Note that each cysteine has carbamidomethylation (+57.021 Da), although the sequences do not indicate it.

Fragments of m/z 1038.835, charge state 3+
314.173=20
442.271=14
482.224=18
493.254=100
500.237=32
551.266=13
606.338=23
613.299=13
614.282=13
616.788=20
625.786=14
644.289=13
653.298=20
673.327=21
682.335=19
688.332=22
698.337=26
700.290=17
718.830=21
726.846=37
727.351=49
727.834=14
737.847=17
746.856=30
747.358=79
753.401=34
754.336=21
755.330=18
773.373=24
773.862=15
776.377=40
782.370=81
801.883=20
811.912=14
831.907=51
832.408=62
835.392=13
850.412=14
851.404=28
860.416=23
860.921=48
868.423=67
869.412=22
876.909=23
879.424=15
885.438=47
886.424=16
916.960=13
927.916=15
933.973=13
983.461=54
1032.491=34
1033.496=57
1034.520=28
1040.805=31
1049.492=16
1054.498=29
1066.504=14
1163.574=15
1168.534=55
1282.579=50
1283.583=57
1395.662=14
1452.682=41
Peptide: EQLENGTLFSMLEAVGINNADDFINGFR (very strong)
Modifications: none | Monoisotopic mass: 3113.4764 Da | Bond coverage: 16 of 27 | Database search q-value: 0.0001 | Precursor neutral mass: 3113.483 Da
Marked peaks: {"493.254": "y4", "868.423": "y7", "1283.583": "y11+i", "1033.496": "y19-NH3(2+)", "1168.534": "y10", "983.461": "y8", "1282.579": "y11", "727.351": "y13(2+)+i", "885.438": "b8", "1452.682": "y13", "776.377": "y14(2+)", "726.846": "y13(2+)", "1032.491": "b9", "753.401": "y6", "500.237": "b4", "1054.498": "y9", "851.404": "y7-NH3", "698.337": "y12(2+)", "606.338": "y5", "754.336": "b7-H2O", "314.173": "int LEA", "653.298": "b6-H2O", "755.330": "b7-NH3", "482.224": "b4-H2O", "1163.574": "y21-NH3(2+)", "1395.662": "y12", "811.912": "y15(2+)", "850.412": "y7-H2O", "614.282": "b5"}

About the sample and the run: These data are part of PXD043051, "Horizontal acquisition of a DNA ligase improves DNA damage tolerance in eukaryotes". The origin of the sample is Adineta vaga. Sample details: material: whole animal soluble protein extract. Protease for the digest: trypsin. Mass spectrometer used: timsTOF Pro.